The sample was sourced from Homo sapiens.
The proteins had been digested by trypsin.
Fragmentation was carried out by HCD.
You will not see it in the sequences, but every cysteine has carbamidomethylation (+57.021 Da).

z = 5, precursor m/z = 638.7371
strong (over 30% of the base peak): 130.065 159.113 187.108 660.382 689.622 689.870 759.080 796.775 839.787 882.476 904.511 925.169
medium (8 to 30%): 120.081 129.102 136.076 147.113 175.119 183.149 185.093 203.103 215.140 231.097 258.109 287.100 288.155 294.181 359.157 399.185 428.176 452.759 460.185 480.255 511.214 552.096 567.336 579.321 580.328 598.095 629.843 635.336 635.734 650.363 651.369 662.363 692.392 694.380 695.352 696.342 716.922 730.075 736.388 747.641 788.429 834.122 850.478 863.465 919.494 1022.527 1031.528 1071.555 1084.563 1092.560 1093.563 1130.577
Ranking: {"SVTEQGAELSNEERNLLSVAYKNVVGARR": "90%"}
Molecular formula: C134H225N43O47
Precursor error: -1.5 ppm
Backbone bonds with an ion: 13 of 28
Source protein: 14-3-3 protein zeta/delta (YWHAZ, P63104)
Protein positions: 28-56
Stretches of unproven order: S1-V2, N11-L16, S18-V19, A20-R28
Identified fragments: 175.119 is y_1, 567.336 is y_10^2, 660.382 is y_12^2, 716.922 is y_13^2, 730.075 is y_19^3, 759.080 is y_20^3, 796.775 is y_21^3, 839.787 is y_22^3, 863.465 is y_23^3, 882.476 is y_24^3, 925.169 is y_25^3, 187.108 is b_2, 288.155 is b_3, 399.185 is b_4-H2O, 159.113 is a_2, 635.336 is prec-NH3^5, 203.103 is internal TE-CO, 231.097 is internal TE, 258.109 is internal EQ, 359.157 is internal TEQ, 136.076 is immonium Y